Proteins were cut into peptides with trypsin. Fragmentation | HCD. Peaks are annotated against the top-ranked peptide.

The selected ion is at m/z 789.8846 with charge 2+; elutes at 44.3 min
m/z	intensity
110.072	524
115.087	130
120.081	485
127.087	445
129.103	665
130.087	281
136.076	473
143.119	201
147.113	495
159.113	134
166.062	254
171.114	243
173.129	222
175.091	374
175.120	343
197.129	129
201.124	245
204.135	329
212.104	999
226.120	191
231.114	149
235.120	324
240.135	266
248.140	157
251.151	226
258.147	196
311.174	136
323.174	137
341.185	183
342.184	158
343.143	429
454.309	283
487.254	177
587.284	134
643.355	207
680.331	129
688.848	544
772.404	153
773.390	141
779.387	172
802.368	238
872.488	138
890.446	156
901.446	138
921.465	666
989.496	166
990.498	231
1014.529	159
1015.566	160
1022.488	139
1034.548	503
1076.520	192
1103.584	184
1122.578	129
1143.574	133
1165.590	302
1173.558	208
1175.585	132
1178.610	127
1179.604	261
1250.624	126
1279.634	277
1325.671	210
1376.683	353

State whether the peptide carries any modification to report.
No, none to report.

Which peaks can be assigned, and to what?
147.113 [y1], 204.135 [y2], 487.254 [y5], 643.355 [y6], 921.465 [y8], 1034.548 [y9], 1165.590 [y10], 1279.634 [y11], 1376.683 [y12], 688.848 [y12^2], 129.103 [y1-H2O], 130.087 [y1-NH3], 680.331 [y12-NH3^2], 175.091 [a2], 343.143 [int MPN], 120.081 [imm F]

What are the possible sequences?
AMPNMLMFRPADGK
Conf.: 99%
Not ruled out: none

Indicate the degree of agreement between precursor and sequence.
The calculated value is m/z 789.8831, and the resulting error is +1.9 ppm.